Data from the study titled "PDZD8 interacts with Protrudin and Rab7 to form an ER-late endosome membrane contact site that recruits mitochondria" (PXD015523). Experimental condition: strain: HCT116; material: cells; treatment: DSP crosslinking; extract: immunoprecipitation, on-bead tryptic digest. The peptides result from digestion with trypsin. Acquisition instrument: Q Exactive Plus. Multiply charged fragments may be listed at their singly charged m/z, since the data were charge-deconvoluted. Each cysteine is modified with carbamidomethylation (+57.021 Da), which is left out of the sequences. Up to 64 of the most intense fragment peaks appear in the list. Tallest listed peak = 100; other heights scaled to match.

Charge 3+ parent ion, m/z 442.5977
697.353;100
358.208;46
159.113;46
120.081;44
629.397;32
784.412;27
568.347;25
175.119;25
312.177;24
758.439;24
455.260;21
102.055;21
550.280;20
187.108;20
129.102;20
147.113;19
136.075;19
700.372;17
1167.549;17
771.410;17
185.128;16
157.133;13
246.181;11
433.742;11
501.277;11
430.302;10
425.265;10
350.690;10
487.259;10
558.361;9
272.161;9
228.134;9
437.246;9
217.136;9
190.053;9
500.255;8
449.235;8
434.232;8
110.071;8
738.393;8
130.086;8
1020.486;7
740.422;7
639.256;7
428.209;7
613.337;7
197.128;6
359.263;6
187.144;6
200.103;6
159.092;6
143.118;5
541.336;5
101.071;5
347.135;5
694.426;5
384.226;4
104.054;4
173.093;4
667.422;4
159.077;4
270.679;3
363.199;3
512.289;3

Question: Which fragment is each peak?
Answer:
147.113  y_1
246.181  y_2
359.263  y_3
430.302  y_4
558.361  y_5
629.397  y_6
758.439  y_7
358.208  b_4
455.260  b_5
228.134  b_5^2
568.347  b_6
129.102  y_1-H2O
130.086  y_1-NH3
541.336  y_5-NH3
437.246  b_5-H2O
384.226  int AQAL
101.071  Imm-Q
102.055  Imm-E

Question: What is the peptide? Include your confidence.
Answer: {"KATGPLEAQALVK": 0.99}

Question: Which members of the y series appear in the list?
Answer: y1, y2, y3, y4, y5, y6 and y7.

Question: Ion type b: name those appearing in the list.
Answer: b4, b5 and b6.

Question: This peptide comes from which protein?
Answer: Protein TMED8 (TMED8, Q6PL24), residues 83 to 95.

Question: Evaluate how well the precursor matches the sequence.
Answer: Error in ppm: -0.1 (calculated m/z 442.5978).